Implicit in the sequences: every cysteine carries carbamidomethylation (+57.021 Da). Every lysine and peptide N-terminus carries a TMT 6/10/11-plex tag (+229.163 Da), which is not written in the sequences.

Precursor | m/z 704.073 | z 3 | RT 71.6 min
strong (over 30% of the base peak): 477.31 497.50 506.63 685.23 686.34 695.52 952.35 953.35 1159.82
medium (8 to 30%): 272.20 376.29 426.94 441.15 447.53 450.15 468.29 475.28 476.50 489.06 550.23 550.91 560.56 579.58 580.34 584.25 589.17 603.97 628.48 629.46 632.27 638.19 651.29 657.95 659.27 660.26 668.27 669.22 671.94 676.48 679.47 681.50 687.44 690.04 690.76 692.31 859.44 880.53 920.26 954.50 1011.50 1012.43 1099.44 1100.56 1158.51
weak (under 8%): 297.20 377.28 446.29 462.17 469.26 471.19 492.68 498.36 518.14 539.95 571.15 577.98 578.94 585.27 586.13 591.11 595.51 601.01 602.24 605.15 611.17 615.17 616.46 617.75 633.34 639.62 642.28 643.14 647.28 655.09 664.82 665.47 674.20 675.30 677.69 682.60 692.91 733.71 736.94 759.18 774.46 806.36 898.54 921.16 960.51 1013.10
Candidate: LQILNSIFPGIGCPVPR
Reliability: 99%
PTMs: only the fixed ones; Calculated mass: 2109.1972 Da; Intensity explained: 25%; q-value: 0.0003; Taxon: Homo sapiens; Observed mass: 2109.197 Da; Order taken from the database: L1-Q2, L4-S6, G10-I11, G12-C13, P14-V15, P16-R17
Peaks accounted for: y2 = 272.20 | y4 = 468.29 | y4 iso1 = 469.26 | b2 = 471.19 | y9^2+ = 476.50 | y10^2+ = 550.23 | b3 = 584.25 | b3 iso1 = 585.27 | y5-NH3 = 611.17 | b9^2+ = 628.48 | y6-NH3 = 668.27 | y6 = 685.23 | b6-H2O = 880.53 | b6 = 898.54 | b15^2+ = 920.26 | y9 = 952.35 | y9 iso1 = 953.35 | b7 = 1011.50 | y10 = 1099.44 | b8 = 1158.51

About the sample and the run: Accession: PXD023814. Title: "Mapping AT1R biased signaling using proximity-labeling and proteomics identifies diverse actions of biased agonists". Sample source (organism): Homo sapiens. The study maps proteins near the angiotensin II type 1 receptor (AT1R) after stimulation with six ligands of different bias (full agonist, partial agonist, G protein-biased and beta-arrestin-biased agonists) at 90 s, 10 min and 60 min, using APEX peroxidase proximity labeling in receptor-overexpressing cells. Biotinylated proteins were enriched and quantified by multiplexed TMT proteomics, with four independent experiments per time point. Sample conditions: material: cells (streptavidin-enriched proximity-labeled proteins); genotype: doxycycline-inducible AT1R-APEX overexpression; extract: biotin-streptavidin enrichment; method: TMT multiplexed labeling, Orbitrap. Digestion: trypsin. Note that fragmentation was by CID. Fragments were measured at unit resolution, so match them within 0.5 m/z.